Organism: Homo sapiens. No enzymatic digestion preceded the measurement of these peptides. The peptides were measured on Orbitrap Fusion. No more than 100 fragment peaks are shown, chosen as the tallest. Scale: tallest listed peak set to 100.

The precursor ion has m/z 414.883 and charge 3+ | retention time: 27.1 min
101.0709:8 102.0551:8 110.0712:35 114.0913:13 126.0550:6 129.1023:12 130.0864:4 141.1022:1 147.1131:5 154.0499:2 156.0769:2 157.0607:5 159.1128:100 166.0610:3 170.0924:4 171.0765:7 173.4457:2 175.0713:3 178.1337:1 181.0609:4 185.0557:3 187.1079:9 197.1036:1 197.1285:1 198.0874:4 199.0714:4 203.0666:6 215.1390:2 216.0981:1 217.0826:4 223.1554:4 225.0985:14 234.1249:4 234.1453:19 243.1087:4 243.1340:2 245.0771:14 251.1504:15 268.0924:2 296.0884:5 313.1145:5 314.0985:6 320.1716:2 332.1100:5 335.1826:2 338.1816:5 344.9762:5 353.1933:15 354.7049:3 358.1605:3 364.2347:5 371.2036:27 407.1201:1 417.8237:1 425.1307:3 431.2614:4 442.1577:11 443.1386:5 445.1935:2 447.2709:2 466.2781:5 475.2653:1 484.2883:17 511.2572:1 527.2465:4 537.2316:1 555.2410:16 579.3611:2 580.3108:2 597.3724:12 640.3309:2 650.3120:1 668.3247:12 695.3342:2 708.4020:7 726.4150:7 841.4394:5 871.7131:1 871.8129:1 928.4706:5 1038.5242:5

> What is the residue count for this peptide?
It has 11 residues.

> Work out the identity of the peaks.
147.1131 y1
234.1453 y2
371.2036 y3
484.2883 y4
597.3724 y5
726.4150 y6
841.4394 y7
928.4706 y8
187.1079 b2
129.1023 y1-H2O
130.0864 y1-NH3
353.1933 y3-H2O
466.2781 y4-H2O
579.3611 y5-H2O
708.4020 y6-H2O
354.7049 y6-H2O^2+
1038.5242 y9-H2O
159.1128 a2
175.0713 int(SD-CO)
185.0557 int(SD-H2O)
197.1036 int(HS-CO)
198.0874 int(QS-H2O)
203.0666 int(SD)
215.1390 int(EL-CO)
216.0981 int(QS)
217.0826 int(DE-CO)
223.1554 int(LH-CO)
225.0985 int(HS)
243.1340 int(EL)
245.0771 int(DE)
251.1504 int(LH)
314.0985 int(SDE-H2O)
320.1716 int(LHS-H2O)
332.1100 int(SDE)
338.1816 int(LHS)
358.1605 int(DEL)
364.2347 int(LLH)
445.1935 int(SDEL)
101.0709 imm Q
102.0551 imm E
110.0712 imm H

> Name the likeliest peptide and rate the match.
SVQSDELLHSK 99%

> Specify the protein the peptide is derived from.
Mediator of RNA polymerase II transcription subunit 13 (MED13, Q9UHV7), residues 2106 to 2116.

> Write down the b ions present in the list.
b2.

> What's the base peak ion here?
Ion: a2. m/z: 159.1128. Corresponds to the first 2 residues (SV), charge 1+, minus CO.

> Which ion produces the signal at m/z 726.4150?
Identity of m/z 726.4150: y6 - the last 6 residues (ELLHSK), charge 1+.